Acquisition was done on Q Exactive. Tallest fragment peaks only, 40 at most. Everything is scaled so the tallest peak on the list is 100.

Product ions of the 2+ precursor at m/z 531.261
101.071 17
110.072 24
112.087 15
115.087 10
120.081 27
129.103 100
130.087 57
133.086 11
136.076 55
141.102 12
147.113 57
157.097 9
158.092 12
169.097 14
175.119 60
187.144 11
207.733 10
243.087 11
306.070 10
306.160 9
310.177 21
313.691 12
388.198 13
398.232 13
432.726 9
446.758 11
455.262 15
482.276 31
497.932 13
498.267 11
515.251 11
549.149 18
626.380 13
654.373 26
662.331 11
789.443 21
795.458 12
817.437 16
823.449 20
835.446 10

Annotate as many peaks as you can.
[(147.113, "y1"), (310.177, "y2"), (169.097, "b2"), (129.103, "y1-H2O"), (130.087, "y1-NH3"), (795.458, "y6-H3PO4"), (398.232, "y6-H3PO4++"), (446.758, "y7-H3PO4++"), (654.373, "b6-H3PO4"), (817.437, "b7-H3PO4"), (141.102, "a2"), (482.276, "precursor-H3PO4++"), (112.087, "imm R-NH3"), (120.081, "imm F"), (136.076, "imm Y")]

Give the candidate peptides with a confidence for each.
#1 APS(+79.97)RIFYK (very high, 99%)

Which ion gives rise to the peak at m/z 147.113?
m/z 147.113 represents y1, namely the last residue (K), charge 1+.